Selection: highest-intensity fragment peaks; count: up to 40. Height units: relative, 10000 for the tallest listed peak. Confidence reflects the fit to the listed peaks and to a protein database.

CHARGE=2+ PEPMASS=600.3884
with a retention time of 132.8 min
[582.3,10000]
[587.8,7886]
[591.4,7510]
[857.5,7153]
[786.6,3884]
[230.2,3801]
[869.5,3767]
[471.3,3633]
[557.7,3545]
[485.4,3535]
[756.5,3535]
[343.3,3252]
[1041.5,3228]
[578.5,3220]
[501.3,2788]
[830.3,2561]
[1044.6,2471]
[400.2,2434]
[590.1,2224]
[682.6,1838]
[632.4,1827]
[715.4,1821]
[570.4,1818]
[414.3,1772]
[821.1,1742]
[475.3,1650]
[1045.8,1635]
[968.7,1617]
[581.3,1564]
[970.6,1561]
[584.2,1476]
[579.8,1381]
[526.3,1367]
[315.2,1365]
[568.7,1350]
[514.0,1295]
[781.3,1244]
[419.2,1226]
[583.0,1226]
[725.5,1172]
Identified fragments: y5 (501.3) | y7 +LT (715.4) | y8 +A (786.6) | y9 +A (857.5) | b1 +[TMT6plex]-L (343.3) | b2 +A (414.3) | b3 +A (485.4) | b6 +LTG (756.5) | b7 +L (869.5) | b8 +V (968.7) | a1 (315.2) | a4 (570.4) | prec-H2O++ (591.4)
Assignment: [TMT6plex]-LAALTGLVGR, 99%
Modifications: a TMT 6/10/11-plex tag on the N-terminus; Molecular formula: C51[13C]4H99N14[15N]O14; Precursor mass error: +1.8 ppm; Bonds covered: 7 of 9; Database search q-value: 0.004; Residues the ladder does not order: L4-T5, G9-R10

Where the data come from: Cleavage enzyme: trypsin. Spectra from Orbitrap Fusion Lumos, fragmentation method CID. Fragment m/z values are accurate only to about 0.5.